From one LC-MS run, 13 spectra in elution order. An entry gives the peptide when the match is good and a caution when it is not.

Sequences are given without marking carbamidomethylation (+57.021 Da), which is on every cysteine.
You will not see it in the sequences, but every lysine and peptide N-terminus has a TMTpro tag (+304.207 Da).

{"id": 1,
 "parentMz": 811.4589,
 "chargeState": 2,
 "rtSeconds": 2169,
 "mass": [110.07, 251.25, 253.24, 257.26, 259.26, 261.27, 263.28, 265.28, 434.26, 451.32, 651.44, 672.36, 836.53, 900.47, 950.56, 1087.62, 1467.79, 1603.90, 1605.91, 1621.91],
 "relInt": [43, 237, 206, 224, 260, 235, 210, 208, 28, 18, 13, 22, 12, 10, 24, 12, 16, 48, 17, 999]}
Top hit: ETHNNATVK - probable, 90%
Chemical formula: C57[13C]14H118N16[15N]4O22; Explained intensity: 42%; Bonds covered: 7 of 8; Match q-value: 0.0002
Assignments: 451.32 y1, 651.44 y3, 836.53 y5, 950.56 y6, 1087.62 y7, 434.26 b1, 672.36 b3, 900.47 b5, 1621.91 p, 110.07 imm H

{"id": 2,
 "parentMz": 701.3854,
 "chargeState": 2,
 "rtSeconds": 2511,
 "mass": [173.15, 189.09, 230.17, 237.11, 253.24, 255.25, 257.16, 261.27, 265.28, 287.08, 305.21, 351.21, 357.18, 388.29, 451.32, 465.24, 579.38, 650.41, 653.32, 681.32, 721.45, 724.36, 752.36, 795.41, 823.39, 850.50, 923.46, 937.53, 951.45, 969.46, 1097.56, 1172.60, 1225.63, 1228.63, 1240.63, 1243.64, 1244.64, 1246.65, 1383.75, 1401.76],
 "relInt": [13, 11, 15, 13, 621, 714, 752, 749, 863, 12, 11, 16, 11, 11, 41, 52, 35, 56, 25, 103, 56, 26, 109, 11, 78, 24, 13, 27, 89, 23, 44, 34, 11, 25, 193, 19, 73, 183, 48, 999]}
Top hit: CSEAAQK - probable, 90%
Chemical formula: C46[13C]14H102N12[15N]4O19S; Explained intensity: 28%; Bonds covered: 6 of 6; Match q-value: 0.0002
Assignments: 451.32 y1, 579.38 y2, 650.41 y3, 721.45 y4, 850.50 y5, 937.53 y6, 465.24 b1, 681.32 b3, 752.36 b4, 823.39 b5, 951.45 b6, 653.32 a3, 724.36 a4, 923.46 a6, 1401.76 p, 305.21 tag ion

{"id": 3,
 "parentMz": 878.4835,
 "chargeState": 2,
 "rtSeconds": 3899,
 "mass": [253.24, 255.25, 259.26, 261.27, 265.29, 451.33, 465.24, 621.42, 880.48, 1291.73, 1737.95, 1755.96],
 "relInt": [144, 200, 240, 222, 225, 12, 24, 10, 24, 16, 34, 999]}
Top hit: CPTSQQEGLK - probable, 90%
Chemical formula: C62[13C]14H128N16[15N]4O24S; Explained intensity: 49%; Bonds covered: 3 of 9; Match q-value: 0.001
Assignments: 451.33 y1, 621.42 y3, 1291.73 y9, 465.24 b1, 1755.96 p

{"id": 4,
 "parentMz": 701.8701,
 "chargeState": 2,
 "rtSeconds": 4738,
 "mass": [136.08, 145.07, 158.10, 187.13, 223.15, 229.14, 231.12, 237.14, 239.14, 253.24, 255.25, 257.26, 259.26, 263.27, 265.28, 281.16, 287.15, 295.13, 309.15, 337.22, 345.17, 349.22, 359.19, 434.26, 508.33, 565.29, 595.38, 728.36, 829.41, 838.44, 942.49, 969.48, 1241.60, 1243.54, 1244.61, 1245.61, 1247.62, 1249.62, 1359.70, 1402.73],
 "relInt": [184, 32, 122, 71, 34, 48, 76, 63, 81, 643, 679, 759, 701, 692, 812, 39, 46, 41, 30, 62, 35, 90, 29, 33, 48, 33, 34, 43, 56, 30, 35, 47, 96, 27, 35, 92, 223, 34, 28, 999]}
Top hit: EMYTLTQGR - probable, 90%
Chemical formula: C54[13C]7H100N14[15N]2O19S; Explained intensity: 21%; Bonds covered: 5 of 8; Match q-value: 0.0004; Source protein: Dihydroorotate dehydrogenase (quinone), mitochondrial (Dhodh, G3HAH3)
Assignments: 231.12 y4^2, 838.44 y7, 969.48 y8, 434.26 b1, 565.29 b2, 728.36 b3, 829.41 b4, 942.49 b5, 1402.73 p, 136.08 imm Y

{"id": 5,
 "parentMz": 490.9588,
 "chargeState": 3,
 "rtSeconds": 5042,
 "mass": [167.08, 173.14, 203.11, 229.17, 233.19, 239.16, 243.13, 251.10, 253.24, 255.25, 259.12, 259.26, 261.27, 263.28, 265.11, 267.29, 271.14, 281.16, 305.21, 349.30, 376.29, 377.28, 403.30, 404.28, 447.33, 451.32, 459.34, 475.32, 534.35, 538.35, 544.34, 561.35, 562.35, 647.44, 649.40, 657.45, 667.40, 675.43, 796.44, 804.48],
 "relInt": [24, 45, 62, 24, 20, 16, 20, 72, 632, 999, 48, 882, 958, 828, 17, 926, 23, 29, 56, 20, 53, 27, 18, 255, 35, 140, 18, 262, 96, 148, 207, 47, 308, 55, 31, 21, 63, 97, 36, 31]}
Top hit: VASLEESK - secure, 99%
Chemical formula: C52[13C]14H113N11[15N]4O21; Explained intensity: 23%; Bonds covered: 7 of 7; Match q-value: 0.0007
Assignments: 451.32 y1, 538.35 y2, 667.40 y3, 796.44 y4, 404.28 b1, 475.32 b2, 562.35 b3, 675.43 b4, 804.48 b5, 544.34 b3-H2O, 376.29 a1, 447.33 a2, 647.44 a4, 305.21 tag ion

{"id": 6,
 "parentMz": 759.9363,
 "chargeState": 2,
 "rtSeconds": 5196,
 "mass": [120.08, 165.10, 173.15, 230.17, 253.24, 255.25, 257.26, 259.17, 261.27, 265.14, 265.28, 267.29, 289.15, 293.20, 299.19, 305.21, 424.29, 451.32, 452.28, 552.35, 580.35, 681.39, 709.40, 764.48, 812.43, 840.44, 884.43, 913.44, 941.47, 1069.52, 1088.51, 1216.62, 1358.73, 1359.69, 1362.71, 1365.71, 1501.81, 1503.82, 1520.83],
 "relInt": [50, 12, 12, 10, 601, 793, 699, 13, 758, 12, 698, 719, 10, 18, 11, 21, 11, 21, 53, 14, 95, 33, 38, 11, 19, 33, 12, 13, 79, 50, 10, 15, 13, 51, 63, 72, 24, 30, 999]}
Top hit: SYAEELAK - probable, 90%
Chemical formula: C56[13C]14H113N11[15N]4O21; Explained intensity: 1%; Bonds covered: 3 of 7; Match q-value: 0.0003; Source protein: Very-long-chain 3-oxoacyl-CoA reductase (Hsd17b12, G3HWX8)
Assignments: 451.32 y1, 764.48 y4, 884.43 b5, 305.21 tag ion
Another precursor seems to contribute: FQTMEEK, 2+, precursor 760.92. Ions: 681.39 b3, 709.40 y3, 812.43 b4, 840.44 y4, 941.47 b5

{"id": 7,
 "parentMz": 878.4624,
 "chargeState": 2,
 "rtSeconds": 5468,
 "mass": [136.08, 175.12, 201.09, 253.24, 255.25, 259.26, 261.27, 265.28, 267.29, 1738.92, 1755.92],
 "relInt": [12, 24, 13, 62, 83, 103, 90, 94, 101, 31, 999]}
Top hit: TQYEQSLAELNR - uncertain, 60%
Assignments: 175.12 y1, 1755.92 p, 136.08 imm Y

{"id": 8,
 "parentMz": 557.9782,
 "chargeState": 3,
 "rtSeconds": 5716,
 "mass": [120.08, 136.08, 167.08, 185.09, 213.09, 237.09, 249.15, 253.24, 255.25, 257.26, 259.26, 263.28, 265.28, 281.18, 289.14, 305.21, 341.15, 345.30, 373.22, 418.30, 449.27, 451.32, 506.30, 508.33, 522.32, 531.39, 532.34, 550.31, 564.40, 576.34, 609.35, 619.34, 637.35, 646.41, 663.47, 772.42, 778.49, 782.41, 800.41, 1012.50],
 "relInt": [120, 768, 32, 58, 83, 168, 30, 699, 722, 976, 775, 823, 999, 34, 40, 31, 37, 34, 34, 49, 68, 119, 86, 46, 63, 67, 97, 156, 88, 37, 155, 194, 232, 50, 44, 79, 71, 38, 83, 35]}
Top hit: IIDCVGSDGK - probable, 90%
Chemical formula: C59[13C]14H124N14[15N]4O23S; Explained intensity: 4%; Bonds covered: 5 of 9; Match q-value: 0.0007
Assignments: 451.32 y1, 508.33 y2, 418.30 b1, 531.39 b2, 646.41 b3

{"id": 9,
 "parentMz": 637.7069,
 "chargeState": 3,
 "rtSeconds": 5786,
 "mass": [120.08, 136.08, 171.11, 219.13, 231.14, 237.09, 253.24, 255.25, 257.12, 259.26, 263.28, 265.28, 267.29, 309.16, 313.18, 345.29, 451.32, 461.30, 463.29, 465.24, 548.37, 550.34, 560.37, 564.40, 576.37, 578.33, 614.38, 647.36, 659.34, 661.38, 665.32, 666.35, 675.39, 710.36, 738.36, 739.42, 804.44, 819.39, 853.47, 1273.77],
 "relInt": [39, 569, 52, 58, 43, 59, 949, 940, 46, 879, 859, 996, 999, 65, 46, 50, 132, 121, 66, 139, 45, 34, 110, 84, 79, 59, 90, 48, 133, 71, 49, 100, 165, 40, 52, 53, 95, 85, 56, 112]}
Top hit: GVVDEQASSAVLK - probable, 90%
Chemical formula: C71[13C]14H145N17[15N]4O27; Explained intensity: 8%; Bonds covered: 6 of 12; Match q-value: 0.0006; Source protein: Protein phosphatase 1 regulatory subunit 21 (Ppp1r21, A0A9J7JSV8)
Assignments: 451.32 y1, 564.40 y2, 461.30 b2, 560.37 b3, 675.39 b4, 804.44 b5

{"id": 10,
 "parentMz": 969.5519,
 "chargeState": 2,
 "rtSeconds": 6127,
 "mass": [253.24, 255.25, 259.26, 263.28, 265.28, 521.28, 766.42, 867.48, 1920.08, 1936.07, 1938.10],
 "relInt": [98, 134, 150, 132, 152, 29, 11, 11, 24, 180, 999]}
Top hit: TDPQLVITGEEK - probable, 90%
Chemical formula: C73[13C]14H146N16[15N]4O28; Explained intensity: 55%; Bonds covered: 3 of 11; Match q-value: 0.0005
Assignments: 766.42 y4, 867.48 y5, 521.28 b2, 1938.10 p

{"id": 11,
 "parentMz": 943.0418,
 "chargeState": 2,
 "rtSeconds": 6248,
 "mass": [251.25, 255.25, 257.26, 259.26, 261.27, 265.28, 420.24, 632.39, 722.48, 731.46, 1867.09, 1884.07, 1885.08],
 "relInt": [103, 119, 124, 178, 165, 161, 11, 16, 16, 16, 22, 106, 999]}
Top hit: DIVVTSEDGITK - probable, 90%
Chemical formula: C70[13C]14H143N15[15N]4O28; Explained intensity: 52%; Bonds covered: 4 of 11; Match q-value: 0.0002
Assignments: 722.48 y4, 420.24 b1, 632.39 b3, 731.46 b4, 1885.08 p

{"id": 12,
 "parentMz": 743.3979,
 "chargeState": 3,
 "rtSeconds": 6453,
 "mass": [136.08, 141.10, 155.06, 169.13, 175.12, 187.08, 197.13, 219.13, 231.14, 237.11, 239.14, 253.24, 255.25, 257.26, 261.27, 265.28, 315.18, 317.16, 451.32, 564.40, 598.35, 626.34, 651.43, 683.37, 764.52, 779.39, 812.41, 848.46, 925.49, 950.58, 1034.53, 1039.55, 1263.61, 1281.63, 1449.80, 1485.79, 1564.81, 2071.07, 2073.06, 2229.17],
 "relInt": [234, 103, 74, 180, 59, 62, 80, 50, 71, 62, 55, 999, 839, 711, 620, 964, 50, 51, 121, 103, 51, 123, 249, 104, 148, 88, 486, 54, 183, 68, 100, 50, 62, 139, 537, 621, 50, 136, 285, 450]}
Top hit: MVEDPVVEAPRPFPAGGR - uncertain, 60%
Assignments: 175.12 y1, 1449.80 y14, 1564.81 y15, 779.39 b4

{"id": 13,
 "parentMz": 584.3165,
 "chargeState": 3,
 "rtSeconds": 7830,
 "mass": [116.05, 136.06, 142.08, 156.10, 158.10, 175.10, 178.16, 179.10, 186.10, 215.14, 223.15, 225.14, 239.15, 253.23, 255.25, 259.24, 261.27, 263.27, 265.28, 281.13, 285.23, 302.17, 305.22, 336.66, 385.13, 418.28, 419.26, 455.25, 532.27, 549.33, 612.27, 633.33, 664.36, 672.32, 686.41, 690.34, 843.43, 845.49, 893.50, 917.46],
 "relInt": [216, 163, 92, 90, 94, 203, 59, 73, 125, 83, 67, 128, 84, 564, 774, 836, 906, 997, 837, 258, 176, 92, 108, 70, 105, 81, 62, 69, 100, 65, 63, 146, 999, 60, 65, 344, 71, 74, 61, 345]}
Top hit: LMDVAGGLGTDELR - probable, 90%
Chemical formula: C68[13C]7H128N18[15N]2O25S; Explained intensity: 22%; Bonds covered: 6 of 13; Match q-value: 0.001
Assignments: 532.27 y4, 633.33 y5, 690.34 y6, 917.46 y9, 549.33 b2, 664.36 b3, 672.32 y6-H2O, 336.66 y6-H2O^2, 843.43 y8-NH3

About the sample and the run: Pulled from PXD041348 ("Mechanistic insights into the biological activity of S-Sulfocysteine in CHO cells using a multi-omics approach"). Sample from Cricetulus griseus. Sample conditions: run type: fraction series; strain: CHO-K1 GS; material: cells; extract: tryptic peptides, high pH reversed-phase fraction; fraction: fraction 2. Proteolysis was carried out with trypsin. Instrument for these spectra: timsTOF Pro.